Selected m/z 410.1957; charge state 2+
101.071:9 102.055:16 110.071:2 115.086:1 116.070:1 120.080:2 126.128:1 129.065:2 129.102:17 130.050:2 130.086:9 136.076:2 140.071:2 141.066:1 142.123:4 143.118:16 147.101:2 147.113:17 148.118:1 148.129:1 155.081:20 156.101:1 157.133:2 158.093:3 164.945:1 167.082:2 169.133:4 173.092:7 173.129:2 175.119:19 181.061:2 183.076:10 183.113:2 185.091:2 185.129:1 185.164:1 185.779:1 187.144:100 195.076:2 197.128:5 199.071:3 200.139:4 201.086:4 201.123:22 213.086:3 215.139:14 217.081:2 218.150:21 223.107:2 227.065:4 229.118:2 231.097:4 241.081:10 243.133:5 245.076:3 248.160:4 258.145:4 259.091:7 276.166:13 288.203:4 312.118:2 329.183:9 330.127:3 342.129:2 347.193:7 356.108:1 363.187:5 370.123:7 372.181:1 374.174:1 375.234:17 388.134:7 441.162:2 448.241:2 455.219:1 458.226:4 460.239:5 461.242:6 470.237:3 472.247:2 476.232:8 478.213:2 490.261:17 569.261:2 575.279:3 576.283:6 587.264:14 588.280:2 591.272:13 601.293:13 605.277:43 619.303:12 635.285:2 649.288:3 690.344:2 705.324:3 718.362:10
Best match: EAEDSLR
P(correct): 0.99
Molecular formula: C32H54N10O15; Calculated monoisotopic mass: 818.3770 Da; Cleavages seen: 6 of 6; Measured neutral mass: 818.377 Da; Order taken from the database: none
Fragment ions: a1+ at 102.055 | y1-NH3+ at 158.093 | a2+ at 173.092 | y1+ at 175.119 | b2-H2O+ at 183.076 | b2+ at 201.086 | y2+ at 288.203 | b3-H2O+ at 312.118 | b3+ at 330.127 | y3+ at 375.234 | y4-H2O+ at 472.247 | y4+ at 490.261 | y5-H2O+ at 601.293 | y5+ at 619.303 | y6+ at 690.344

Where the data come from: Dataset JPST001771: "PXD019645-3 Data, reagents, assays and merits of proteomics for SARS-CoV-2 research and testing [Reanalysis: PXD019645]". Conditions of this sample: material: cells. The protease used was trypsin. These spectra were measured on Orbitrap Fusion Lumos.